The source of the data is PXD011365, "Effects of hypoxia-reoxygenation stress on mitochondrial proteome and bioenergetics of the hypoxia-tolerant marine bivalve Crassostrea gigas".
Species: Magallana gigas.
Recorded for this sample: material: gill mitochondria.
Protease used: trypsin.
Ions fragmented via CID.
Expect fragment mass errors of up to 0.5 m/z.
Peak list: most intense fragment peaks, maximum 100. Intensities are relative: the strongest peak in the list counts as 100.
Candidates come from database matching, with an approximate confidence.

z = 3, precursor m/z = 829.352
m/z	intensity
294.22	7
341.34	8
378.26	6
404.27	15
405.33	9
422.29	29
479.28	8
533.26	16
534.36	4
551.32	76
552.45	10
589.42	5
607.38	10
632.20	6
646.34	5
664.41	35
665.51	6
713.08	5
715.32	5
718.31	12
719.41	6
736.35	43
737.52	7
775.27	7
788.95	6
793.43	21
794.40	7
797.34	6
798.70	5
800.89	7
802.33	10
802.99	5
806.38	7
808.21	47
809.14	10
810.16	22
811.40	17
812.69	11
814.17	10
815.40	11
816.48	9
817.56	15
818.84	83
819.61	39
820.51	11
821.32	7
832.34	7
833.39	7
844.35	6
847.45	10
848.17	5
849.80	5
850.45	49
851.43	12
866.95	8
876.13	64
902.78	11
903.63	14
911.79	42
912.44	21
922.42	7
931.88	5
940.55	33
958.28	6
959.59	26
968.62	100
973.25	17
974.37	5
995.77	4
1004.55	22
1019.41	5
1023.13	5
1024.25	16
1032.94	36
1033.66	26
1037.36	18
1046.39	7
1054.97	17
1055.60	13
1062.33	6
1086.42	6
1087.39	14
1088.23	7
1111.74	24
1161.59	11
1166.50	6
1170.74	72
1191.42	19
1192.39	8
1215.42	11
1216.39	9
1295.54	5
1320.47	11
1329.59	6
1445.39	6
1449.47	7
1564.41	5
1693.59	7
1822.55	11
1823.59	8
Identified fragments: 294.22 y2 +M(ox)K | 422.29 y3 +Q | 551.32 y4 +E | 664.41 y5 +I | 793.43 y6 +E | 922.42 y7 +E | 1037.36 y8 +D | 1166.50 y9 +E | 1295.54 y10 +E | 713.08 y11++ +E | 818.84 y13++ +PD | 876.13 y14++ +N | 940.55 y15++ +E | 1004.55 y16++ +Q | 1054.97 y17++ +T | 1111.74 y18++ +L | 378.26 b3 +TYL | 479.28 b4 +T | 607.38 b5 +Q | 736.35 b6 +E | 850.45 b7 +N | 1191.42 b10 +PDE | 1320.47 b11 +E | 1693.59 b14 +EDE | 847.45 b14++ | 911.79 b15++ +E | 968.62 b16++ +I | 1032.94 b17++ +E | 1170.74 b19++ +QM(ox) | 404.27 y3-H2O | 533.26 y4-H2O | 646.34 y5-H2O | 1019.41 y8-H2O | 866.95 y14-H2O++ | 589.42 b5-H2O | 718.31 b6-H2O | 832.34 b7-H2O | 959.59 b16-H2O++ | 1024.25 b17-H2O++ | 1161.59 b19-H2O++ | 552.45 y4 isotope | 665.51 y5 isotope | 737.52 b6 isotope | 794.40 y6 isotope | 851.43 b7 isotope | 1192.39 b10 isotope
Peptide call: TYLTQENPDEEEDEEIEQM(ox)K
Est. probability: 0.99
Mods: oxidation on M19
Share of listed intensity explained: 65%
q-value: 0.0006